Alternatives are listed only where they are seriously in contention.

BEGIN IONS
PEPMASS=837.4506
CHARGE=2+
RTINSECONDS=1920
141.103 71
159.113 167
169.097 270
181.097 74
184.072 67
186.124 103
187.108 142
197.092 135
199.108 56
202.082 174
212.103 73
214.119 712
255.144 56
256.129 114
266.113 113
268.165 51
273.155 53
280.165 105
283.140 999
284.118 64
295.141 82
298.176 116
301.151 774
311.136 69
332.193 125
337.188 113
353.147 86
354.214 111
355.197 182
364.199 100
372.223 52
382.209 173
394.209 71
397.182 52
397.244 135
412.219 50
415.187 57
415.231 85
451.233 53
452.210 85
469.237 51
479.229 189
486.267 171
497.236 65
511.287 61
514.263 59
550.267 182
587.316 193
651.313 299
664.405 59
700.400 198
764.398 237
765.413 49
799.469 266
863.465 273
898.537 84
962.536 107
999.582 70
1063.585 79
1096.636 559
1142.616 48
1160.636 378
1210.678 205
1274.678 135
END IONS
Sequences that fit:
#1 VNSVNPTVVLTAM(+15.99)GQK	99%
Mods: oxidation on M13; Formula: C71H124N20O24S; Calculated mass: 1672.8818 Da; Precursor mass error: +2.9 ppm; Matched intensity: 82%; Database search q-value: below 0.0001; Neutral mass: 1672.887 Da; Order not shown by the fragments: V1-N2, G14-K16
Explained peaks:
ion	m/z
y3	332.193
y4	479.229
y5	550.267
y6	651.313
y7	764.398
y8	863.465
y9	962.536
y10	1063.585
y11	1160.636
y12	1274.678
b2	214.119
b3	301.151
b5	514.263
y4-CH4SO	415.231
y6-CH4SO	587.316
y7-CH4SO	700.400
y8-CH4SO	799.469
y9-CH4SO	898.537
y10-CH4SO	999.582
y11-CH4SO	1096.636
y11-H2O	1142.616
y12-CH4SO	1210.678
b2-NH3	197.092
b3-H2O	283.140
b4-H2O	382.209
b5-NH3	497.236
a2	186.124
a3	273.155
a5	486.267
int. SV-CO	159.113
int. SV-H2O	169.097
int. PT-H2O	181.097
int. NS-H2O	184.072
int. SV	187.108
int. PT	199.108
int. NS	202.082
int. NP	212.103
int. PTV-H2O	280.165
int. PTV	298.176
int. PTVV	397.244
int. VNPT	412.219

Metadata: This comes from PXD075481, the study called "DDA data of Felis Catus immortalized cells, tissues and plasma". The sample was prepared from Felis catus. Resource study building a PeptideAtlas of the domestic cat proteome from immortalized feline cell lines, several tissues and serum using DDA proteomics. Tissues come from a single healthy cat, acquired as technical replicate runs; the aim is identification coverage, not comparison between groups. Sample conditions: material: brain tissue; health: healthy. The digesting enzyme was trypsin. Instrument: Q Exactive HF, HCD.